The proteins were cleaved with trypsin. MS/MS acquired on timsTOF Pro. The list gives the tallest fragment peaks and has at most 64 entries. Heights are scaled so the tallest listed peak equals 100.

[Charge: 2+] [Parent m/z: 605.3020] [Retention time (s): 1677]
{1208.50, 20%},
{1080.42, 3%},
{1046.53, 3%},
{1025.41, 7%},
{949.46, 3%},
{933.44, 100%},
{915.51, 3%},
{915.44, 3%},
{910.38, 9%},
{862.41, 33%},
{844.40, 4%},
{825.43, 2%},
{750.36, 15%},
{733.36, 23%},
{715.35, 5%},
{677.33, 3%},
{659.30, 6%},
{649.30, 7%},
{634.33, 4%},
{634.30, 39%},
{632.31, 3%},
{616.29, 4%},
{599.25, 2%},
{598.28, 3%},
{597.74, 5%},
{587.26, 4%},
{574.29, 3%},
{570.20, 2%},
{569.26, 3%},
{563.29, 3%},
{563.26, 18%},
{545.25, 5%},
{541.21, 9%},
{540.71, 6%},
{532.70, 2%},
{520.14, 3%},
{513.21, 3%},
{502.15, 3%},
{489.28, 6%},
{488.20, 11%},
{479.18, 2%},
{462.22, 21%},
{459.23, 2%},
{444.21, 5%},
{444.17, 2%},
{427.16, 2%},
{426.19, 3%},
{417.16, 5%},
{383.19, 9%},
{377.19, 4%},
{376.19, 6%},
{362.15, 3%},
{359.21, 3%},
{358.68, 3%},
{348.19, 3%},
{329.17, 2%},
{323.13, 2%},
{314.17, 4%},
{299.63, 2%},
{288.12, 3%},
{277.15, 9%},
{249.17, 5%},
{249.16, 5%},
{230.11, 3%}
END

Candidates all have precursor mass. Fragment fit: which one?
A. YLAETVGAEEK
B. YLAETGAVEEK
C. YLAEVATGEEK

Answer: C

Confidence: 99%
Peak identities: 933.44 -> y9+, 634.30 -> y6+, 862.41 -> y8+, 733.36 -> y7+, 462.22 -> y4+, 563.26 -> y5+, 277.15 -> b2+, 249.16 -> a2+, 417.16 -> TGEE internal, 715.35 -> y7-H2O+, 444.21 -> y4-H2O+, 545.25 -> y5-H2O+, 844.40 -> y8-H2O+, 616.29 -> y6-H2O+, 314.17 -> LAE internal, 288.12 -> TGE internal, 915.44 -> y9-H2O+, 1046.53 -> y10+, 358.68 -> y7-NH3++, 348.19 -> b3+, 230.11 -> ATG internal
Likely co-fragmented peptide: WDC[+57.0215]TC[+57.0215]IGSGR, charge 2, m/z 606.25; its peaks: 376.19 -> y4+, 489.28 -> y5+, 750.36 -> y7+, 910.38 -> y8+, 1025.41 -> y9+